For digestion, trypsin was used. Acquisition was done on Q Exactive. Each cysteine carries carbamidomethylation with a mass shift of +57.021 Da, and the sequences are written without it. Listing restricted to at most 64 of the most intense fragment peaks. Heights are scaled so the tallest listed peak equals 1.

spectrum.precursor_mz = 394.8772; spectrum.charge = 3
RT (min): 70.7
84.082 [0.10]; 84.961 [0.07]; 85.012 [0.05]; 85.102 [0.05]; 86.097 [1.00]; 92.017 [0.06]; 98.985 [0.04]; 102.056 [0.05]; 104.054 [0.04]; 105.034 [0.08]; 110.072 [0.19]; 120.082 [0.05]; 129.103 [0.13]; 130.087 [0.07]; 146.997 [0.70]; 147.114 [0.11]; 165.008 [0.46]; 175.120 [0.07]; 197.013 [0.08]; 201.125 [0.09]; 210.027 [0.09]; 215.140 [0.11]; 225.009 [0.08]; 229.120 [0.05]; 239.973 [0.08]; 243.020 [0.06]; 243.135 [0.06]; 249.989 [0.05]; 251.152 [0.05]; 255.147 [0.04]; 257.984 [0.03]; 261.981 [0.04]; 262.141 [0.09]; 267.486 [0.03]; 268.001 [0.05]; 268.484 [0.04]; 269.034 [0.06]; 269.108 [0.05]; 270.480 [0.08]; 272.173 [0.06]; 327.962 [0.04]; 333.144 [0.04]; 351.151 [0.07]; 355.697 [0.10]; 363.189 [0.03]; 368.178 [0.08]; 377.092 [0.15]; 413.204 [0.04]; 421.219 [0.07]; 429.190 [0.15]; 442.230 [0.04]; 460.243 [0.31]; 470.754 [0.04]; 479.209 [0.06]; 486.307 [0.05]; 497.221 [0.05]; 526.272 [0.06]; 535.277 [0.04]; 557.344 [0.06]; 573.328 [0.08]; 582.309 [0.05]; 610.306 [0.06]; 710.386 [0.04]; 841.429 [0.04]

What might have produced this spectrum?
IEVMHIPTDK
How sure: 99%

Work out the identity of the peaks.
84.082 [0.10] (immonium K-NH3); 84.961 [0.07] (unassigned); 85.012 [0.05] (unassigned); 85.102 [0.05] (unassigned); 86.097 [1.00] (immonium L/I); 92.017 [0.06] (unassigned); 98.985 [0.04] (unassigned); 102.056 [0.05] (immonium E); 104.054 [0.04] (immonium M); 105.034 [0.08] (unassigned); 110.072 [0.19] (immonium H); 120.082 [0.05] (unassigned); 129.103 [0.13] (y1-H2O); 130.087 [0.07] (y1-NH3); 146.997 [0.70] (unassigned); 147.114 [0.11] (y1); 165.008 [0.46] (unassigned); 175.120 [0.07] (unassigned); 197.013 [0.08] (unassigned); 201.125 [0.09] (EV-CO internal); 210.027 [0.09] (unassigned); 215.140 [0.11] (a2); 225.009 [0.08] (unassigned); 229.120 [0.05] (EV internal); 239.973 [0.08] (unassigned); 243.020 [0.06] (unassigned); 243.135 [0.06] (b2); 249.989 [0.05] (unassigned); 251.152 [0.05] (HI internal); 255.147 [0.04] (unassigned); 257.984 [0.03] (unassigned); 261.981 [0.04] (unassigned); 262.141 [0.09] (y2); 267.486 [0.03] (unassigned); 268.001 [0.05] (unassigned); 268.484 [0.04] (unassigned); 269.034 [0.06] (unassigned); 269.108 [0.05] (MH internal); 270.480 [0.08] (unassigned); 272.173 [0.06] (unassigned); 327.962 [0.04] (unassigned); 333.144 [0.04] (unassigned); 351.151 [0.07] (unassigned); 355.697 [0.10] (y6++); 363.189 [0.03] (y3); 368.178 [0.08] (VMH internal); 377.092 [0.15] (unassigned); 413.204 [0.04] (unassigned); 421.219 [0.07] (y7++); 429.190 [0.15] (unassigned); 442.230 [0.04] (y4-H2O); 460.243 [0.31] (y4); 470.754 [0.04] (y8++); 479.209 [0.06] (unassigned); 486.307 [0.05] (unassigned); 497.221 [0.05] (EVMH internal); 526.272 [0.06] (y9-H2O++); 535.277 [0.04] (y9++); 557.344 [0.06] (unassigned); 573.328 [0.08] (y5); 582.309 [0.05] (a5); 610.306 [0.06] (b5); 710.386 [0.04] (y6); 841.429 [0.04] (y7)